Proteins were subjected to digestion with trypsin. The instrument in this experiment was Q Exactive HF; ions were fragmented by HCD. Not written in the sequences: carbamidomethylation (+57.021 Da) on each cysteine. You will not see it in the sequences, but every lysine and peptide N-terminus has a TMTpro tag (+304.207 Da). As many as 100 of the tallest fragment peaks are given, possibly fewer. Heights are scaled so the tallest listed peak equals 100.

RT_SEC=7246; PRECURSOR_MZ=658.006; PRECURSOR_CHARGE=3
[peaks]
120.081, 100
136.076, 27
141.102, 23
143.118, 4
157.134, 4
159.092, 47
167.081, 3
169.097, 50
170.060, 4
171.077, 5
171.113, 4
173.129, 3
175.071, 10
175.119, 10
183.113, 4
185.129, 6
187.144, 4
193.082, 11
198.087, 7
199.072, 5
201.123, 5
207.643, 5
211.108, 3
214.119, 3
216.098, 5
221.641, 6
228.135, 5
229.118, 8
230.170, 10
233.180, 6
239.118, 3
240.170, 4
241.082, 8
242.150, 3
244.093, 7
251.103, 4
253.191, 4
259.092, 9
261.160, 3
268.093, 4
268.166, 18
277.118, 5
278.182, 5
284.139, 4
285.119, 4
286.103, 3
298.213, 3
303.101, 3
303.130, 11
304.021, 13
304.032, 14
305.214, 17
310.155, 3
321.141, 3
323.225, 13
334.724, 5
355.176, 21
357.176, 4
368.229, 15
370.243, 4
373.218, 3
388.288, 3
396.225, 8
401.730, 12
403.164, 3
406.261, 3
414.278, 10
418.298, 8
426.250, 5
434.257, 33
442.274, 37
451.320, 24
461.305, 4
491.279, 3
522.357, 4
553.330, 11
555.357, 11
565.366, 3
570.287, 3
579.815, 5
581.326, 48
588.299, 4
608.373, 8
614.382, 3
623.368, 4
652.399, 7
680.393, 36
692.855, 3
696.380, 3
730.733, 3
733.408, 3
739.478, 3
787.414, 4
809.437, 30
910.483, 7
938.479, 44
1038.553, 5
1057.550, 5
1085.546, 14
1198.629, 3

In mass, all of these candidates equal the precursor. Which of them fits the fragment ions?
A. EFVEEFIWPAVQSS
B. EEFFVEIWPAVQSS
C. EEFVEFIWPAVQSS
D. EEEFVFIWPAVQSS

Final answer: A, EFVEEFIWPAVQSS. Matched fragment ions of the b and y series: 10 for A, 6 for B, 8 for C and 7 for D.

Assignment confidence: 0.99
Ion assignments:
120.081	imm(F)
141.102	PA-CO internal
143.118	AV-CO internal
159.092	imm(W)
169.097	PA internal
171.113	AV internal
175.071	y2-H2O
193.082	y2
198.087	QS-H2O internal
201.123	VE-CO internal
211.108	VE-H2O internal
216.098	QS internal
228.135	VQ internal
229.118	VE internal
241.082	EE-H2O internal
259.092	EE internal
261.160	FI internal
268.166	PAV internal
277.118	EF internal
284.139	WP internal
303.130	y3-H2O
305.214	cleaved tag
321.141	y3
355.176	WPA internal
396.225	PAVQ internal
406.261	a1
434.257	b1
553.330	a2
570.287	y6-H2O
581.326	b2
588.299	y6
652.399	a3
680.393	b3
809.437	b4
910.483	a5
938.479	b5
1057.550	a6
1085.546	b6
1198.629	b7